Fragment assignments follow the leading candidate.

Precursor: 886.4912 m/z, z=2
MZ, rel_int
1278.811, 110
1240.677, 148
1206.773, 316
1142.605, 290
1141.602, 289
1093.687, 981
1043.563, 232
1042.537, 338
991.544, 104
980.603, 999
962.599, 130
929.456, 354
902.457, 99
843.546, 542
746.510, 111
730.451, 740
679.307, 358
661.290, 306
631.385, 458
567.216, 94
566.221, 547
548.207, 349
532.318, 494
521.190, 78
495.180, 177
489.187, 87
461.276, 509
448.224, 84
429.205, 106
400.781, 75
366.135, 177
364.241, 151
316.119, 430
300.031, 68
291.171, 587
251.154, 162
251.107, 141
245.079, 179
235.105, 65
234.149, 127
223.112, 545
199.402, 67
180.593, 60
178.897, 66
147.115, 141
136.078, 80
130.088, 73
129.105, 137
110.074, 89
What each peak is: 147.115 y1 +K | 234.149 y2 +S | 291.171 y3 +G | 461.276 y5 +GL | 532.318 y6 +A | 631.385 y7 +V | 730.451 y8 +V | 843.546 y9 +L | 980.603 y10 +H | 1093.687 y11 +L | 1206.773 y12 +I | 251.107 b2 +SY | 366.135 b3 +D | 495.180 b4 +E | 566.221 b5 +A | 679.307 b6 +I | 929.456 b8 +LH | 1042.537 b9 +L | 1141.602 b10 +V | 1240.677 b11 +V | 129.105 y1-H2O | 130.088 y1-NH3 | 962.599 y10-H2O | 548.207 b5-H2O | 661.290 b6-H2O | 223.112 a2 | 245.079 DE internal | 251.154 LH internal | 316.119 DEA internal | 364.241 ILH internal | 429.205 DEAI internal | 110.074 imm. H | 136.078 imm. Y | 1142.605 b10 13C
Sequence: SYDEAILHLVVAGLGSK
Conf.: 99%
Modifications: none
Calculated mass: 1770.9516 Da
Error: +9.2 ppm
Explained intensity: 89%

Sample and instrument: The specimen is from Homo sapiens. For digestion, trypsin was used. Ions fragmented via HCD.